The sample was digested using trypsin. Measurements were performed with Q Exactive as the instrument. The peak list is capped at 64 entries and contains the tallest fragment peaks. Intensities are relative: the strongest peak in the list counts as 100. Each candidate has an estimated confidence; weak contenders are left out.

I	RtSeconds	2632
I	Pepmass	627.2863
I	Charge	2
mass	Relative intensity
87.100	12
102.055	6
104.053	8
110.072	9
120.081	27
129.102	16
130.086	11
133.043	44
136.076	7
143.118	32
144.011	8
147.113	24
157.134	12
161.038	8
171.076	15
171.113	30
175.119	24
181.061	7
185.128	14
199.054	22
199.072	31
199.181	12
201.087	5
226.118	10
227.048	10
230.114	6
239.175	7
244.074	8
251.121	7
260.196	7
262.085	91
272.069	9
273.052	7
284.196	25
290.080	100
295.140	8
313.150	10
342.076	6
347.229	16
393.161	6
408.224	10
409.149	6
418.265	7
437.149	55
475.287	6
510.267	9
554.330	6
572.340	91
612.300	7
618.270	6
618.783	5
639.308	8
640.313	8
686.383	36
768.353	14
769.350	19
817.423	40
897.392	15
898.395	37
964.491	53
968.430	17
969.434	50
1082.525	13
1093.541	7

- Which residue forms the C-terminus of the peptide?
  Lysine, written K.

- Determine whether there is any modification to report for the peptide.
  Yes, carbamidomethylation on C1.

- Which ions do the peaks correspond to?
  147.113 y1
260.196 y2
347.229 y3
418.265 y4
475.287 y5
572.340 y6
686.383 y7
817.423 y8
964.491 y9
1093.541 y10
290.080 b2
437.149 b3
129.102 y1-H2O
130.086 y1-NH3
554.330 y6-H2O
272.069 b2-H2O
133.043 a1
262.085 a2
226.118 internal-PGA
313.150 internal-PGAS
393.161 internal-FMN
102.055 imm E
104.053 imm M
120.081 imm F

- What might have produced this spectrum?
  C[Carbamidomethyl]EFMNPGASIK
Estimated confidence: secure
Probable second peptide in the scan: GLLAEEEATYR, 2+, precursor 626.31. Ions: b2 171.113, y1 175.119, b3 284.196, y4 510.267, y5 639.308, y6 768.353, y7 897.392, y8 968.430